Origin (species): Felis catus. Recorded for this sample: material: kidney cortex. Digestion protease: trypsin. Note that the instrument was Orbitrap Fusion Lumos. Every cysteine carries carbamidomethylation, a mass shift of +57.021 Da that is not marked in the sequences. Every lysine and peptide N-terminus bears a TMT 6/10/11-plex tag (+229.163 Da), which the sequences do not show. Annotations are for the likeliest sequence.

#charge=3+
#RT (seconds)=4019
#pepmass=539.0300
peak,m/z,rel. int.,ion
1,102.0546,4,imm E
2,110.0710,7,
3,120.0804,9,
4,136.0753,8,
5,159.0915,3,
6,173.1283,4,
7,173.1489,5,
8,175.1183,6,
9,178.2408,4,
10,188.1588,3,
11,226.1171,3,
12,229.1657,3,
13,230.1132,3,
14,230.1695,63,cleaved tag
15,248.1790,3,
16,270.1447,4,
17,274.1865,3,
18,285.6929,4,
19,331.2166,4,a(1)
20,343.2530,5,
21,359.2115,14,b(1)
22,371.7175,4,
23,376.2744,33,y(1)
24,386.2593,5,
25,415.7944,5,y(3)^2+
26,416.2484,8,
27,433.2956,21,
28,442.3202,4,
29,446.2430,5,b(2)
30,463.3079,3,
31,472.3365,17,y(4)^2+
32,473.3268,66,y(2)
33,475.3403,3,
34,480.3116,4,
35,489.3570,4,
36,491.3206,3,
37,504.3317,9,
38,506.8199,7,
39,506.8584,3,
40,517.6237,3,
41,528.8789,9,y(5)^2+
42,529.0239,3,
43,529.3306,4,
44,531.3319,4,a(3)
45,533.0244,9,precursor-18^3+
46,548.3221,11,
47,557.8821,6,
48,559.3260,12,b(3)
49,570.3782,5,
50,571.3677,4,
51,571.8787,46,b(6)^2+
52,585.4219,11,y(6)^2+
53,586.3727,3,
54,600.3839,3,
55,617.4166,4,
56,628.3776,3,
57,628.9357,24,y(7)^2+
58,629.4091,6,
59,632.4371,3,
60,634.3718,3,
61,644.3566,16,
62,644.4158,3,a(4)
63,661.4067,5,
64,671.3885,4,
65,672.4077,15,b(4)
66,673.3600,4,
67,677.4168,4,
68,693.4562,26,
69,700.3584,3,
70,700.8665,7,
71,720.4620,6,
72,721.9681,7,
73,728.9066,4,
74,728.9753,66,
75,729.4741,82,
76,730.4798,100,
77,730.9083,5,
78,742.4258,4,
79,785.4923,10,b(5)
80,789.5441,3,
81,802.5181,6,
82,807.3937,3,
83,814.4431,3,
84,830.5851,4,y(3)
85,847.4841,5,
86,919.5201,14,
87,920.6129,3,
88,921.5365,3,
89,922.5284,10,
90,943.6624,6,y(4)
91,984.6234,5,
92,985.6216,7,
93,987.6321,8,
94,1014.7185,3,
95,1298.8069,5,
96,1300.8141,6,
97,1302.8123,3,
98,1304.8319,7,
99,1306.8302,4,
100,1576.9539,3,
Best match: ESLILKPK
Confidence: high, 99%
PTMs: only the fixed ones; Precursor mass error: -0.4 ppm; Intensity explained: 36%; Taxon: Felis catus